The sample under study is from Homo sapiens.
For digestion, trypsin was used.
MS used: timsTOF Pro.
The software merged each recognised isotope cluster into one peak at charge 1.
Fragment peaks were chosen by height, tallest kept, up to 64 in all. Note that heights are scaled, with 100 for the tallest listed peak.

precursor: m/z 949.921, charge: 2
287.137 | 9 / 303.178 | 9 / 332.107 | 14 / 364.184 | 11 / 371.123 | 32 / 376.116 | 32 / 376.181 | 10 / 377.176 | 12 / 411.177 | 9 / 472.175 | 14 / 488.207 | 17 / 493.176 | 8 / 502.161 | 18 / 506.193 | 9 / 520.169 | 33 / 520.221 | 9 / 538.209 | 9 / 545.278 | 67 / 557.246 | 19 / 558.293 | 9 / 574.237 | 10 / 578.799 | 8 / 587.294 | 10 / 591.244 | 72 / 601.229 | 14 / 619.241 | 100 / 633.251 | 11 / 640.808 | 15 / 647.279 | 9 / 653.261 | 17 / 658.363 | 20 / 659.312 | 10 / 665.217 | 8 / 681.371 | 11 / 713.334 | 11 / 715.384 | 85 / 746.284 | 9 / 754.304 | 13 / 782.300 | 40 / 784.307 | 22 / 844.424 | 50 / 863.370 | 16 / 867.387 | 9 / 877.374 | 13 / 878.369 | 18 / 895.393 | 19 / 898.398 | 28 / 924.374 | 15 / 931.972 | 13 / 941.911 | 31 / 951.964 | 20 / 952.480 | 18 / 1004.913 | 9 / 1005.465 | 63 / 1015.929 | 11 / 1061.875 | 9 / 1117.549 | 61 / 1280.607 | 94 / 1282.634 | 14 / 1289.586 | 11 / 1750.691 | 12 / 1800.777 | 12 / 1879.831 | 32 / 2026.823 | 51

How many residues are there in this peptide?
Peptide length = 17 residues.

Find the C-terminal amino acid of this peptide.
Arginine, symbol R.

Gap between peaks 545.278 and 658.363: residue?
The difference is 113.085, which corresponds to leucine or isoleucine (L/I), residue mass 113.084.

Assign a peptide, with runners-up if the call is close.
MEDSGVYLC[+57.0215]EGINQAGR (99%)

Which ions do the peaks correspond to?
303.178 is y3, 332.107 is int. EDS, 376.116 is b3, 502.161 is b5-H2O, 520.169 is b5, 545.278 is y5, 591.244 is a6, 601.229 is b6-H2O, 619.241 is b6, 640.808 is y11 2+, 658.363 is y6, 715.384 is y7, 754.304 is a7, 782.300 is b7, 844.424 is y8, 867.387 is a8, 877.374 is b8-H2O, 895.393 is b8, 1117.549 is y10, 1280.607 is y11

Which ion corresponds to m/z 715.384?
At m/z 715.384: y7, corresponding to the last 7 residues (GINQAGR), charge 1+.

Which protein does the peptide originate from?
Vascular cell adhesion protein 1 (VCAM1, P19320), residues 571 to 587.